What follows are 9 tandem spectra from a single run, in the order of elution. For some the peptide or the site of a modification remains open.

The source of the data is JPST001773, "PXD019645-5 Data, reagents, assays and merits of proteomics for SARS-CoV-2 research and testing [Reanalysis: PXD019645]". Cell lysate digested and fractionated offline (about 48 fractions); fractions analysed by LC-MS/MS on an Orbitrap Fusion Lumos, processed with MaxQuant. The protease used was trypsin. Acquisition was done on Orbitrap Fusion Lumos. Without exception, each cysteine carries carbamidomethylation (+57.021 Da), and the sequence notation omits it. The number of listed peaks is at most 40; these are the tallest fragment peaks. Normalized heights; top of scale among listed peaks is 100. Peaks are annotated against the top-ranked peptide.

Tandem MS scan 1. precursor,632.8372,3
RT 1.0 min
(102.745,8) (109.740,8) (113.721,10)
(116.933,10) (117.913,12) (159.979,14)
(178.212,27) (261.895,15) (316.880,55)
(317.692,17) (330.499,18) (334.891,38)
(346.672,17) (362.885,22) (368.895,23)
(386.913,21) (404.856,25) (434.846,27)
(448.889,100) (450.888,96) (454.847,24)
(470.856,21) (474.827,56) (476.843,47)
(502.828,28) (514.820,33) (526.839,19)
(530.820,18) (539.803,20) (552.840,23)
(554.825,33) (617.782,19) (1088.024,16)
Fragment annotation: -
Best match: none found
Observed mass: 1895.490 Da

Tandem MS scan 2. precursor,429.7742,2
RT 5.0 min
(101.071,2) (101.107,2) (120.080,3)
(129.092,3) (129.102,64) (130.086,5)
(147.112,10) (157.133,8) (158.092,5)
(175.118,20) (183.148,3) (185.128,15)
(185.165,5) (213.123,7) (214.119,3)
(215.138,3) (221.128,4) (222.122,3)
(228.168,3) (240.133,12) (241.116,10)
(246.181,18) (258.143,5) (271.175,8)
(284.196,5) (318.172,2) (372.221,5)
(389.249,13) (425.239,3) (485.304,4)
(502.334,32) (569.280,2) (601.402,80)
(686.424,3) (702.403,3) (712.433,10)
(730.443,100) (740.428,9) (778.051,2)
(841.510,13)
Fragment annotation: {"101.107": "a1", "158.092": "y1-NH3", "175.118": "y1", "215.138": "int LT", "240.133": "b2-H2O", "241.116": "b2-NH3", "258.143": "b2", "271.175": "y2-NH3", "372.221": "y3-NH3", "389.249": "y3", "485.304": "y4-NH3", "502.334": "y4", "601.402": "y5", "712.433": "y6-H2O", "730.443": "y6"}
Best match: KEVLTLR [90%]
Precursor mass error: +0.5 ppm
Explained intensity: 61%
Observed mass: 857.534 Da
Order not fixed by the main ion series: T5-L6

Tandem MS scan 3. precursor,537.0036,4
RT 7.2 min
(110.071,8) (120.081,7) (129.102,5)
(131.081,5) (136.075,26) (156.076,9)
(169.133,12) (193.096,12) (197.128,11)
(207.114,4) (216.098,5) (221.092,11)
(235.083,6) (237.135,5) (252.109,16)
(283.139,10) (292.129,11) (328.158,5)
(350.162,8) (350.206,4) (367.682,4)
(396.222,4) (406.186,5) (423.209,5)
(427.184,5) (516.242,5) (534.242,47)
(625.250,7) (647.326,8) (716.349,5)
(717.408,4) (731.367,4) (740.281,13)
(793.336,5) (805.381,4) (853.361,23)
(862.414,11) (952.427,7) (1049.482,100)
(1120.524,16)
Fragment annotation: -
Best match: no reliable match
Observed mass: 2143.985 Da

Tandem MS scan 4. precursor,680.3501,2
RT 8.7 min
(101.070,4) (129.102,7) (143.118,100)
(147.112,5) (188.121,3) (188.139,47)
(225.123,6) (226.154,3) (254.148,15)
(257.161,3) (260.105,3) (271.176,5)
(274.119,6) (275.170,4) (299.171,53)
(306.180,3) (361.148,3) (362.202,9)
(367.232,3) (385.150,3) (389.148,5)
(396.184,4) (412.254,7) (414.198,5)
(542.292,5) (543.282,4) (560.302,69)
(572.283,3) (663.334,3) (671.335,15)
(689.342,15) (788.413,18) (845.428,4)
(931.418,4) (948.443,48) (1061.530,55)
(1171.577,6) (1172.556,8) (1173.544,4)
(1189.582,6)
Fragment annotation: -
Best match: not identified
Observed mass: 1358.686 Da

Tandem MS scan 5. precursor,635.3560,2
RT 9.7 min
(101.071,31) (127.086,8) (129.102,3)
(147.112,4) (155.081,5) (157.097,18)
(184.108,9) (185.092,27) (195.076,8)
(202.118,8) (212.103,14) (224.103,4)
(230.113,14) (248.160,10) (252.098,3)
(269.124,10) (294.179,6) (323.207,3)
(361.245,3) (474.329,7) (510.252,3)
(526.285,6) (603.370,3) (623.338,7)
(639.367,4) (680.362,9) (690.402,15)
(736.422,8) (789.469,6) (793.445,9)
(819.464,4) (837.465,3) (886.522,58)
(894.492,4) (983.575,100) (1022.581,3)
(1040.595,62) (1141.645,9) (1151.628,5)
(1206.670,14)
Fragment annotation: -
Best match: no confident match
Observed mass: 1268.697 Da

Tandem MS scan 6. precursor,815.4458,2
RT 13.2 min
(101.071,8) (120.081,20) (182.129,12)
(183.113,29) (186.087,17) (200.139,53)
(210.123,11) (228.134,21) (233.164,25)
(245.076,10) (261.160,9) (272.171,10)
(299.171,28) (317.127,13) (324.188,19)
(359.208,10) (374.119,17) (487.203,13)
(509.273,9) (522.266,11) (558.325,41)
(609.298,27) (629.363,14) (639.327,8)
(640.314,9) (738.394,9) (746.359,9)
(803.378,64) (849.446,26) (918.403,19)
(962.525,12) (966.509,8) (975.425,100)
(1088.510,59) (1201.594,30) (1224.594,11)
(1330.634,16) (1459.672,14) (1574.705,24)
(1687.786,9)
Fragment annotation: -
Best match: unknown
Observed mass: 1628.877 Da

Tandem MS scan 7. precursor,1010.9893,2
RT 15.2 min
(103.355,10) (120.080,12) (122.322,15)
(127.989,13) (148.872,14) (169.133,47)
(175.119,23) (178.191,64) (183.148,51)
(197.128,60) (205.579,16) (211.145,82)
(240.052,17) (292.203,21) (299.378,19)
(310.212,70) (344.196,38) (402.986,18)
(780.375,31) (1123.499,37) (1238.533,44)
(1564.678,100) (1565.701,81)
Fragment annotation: {"120.080": "immonium F", "169.133": "int PV-CO", "175.119": "y1", "183.148": "a2", "197.128": "int PV", "211.145": "b2", "292.203": "b3-H2O", "310.212": "b3", "344.196": "int PVF", "780.375": "y6", "1123.499": "y9", "1238.533": "y10", "1564.678": "y13"}
Best match: LPVFPTQDDEVMMLTER [90%]
Precursor mass error: -0.2 ppm
Explained intensity: 70%
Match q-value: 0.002
Observed mass: 2019.964 Da
Order not fixed by the main ion series: L1-P2, P5-Q7, D9-V11, M12-E16

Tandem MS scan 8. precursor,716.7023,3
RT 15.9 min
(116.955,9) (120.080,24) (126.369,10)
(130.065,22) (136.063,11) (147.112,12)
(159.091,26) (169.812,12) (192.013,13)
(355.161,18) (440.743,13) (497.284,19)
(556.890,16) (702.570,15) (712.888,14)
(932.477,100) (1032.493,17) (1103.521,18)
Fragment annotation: {"120.080": "immonium F", "147.112": "y1", "159.091": "immonium W", "355.161": "int PEQ", "497.284": "b4", "932.477": "y8", "1032.493": "b8", "1103.521": "b9"}
Best match: FLVHDSFWALPEQFLGNK [90%]
Precursor mass error: +0.5 ppm
Explained intensity: 63%
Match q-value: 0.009
Observed mass: 2147.085 Da
Order not fixed by the main ion series: F1-H4, D5-W8, P11-N17

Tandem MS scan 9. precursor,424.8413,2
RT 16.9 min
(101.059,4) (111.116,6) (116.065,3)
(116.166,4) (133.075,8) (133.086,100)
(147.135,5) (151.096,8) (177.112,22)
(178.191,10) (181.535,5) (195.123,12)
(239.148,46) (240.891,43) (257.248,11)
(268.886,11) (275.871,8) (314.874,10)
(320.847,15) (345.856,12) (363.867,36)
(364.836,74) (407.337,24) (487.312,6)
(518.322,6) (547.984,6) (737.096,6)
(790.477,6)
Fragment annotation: -
Best match: unidentified
Observed mass: 847.668 Da